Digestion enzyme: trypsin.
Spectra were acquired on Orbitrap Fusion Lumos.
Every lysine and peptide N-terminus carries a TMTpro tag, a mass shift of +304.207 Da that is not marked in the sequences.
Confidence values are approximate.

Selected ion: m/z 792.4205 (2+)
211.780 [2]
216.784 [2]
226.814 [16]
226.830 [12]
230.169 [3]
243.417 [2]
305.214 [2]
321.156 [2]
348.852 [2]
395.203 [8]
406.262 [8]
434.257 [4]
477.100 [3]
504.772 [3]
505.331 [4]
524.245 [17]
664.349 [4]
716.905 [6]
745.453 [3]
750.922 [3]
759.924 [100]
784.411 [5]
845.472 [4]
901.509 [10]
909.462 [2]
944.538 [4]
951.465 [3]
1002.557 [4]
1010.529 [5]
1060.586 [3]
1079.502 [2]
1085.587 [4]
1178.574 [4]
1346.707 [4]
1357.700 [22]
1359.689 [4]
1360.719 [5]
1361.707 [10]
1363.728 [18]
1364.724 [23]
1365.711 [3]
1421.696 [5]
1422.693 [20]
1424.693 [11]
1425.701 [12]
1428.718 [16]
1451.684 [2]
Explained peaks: y3+ +GYR (395.203), y4+ +E (524.245), y8+ (951.465), y9+ +Q (1079.502), y10+ +V (1178.574), b1+ +T (406.262), b2+ +V (505.331), b7+ (1060.586), y2-NH3+ (321.156), whole tag (305.214)
Candidate peptides:
#1 TVQQAIDEGYR | 0.90
PTMs: only the fixed ones
Explained intensity: 13%
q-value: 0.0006
Precursor neutral mass: 1582.826 Da
Stretches of unproven order: Q4-D7, G9-R11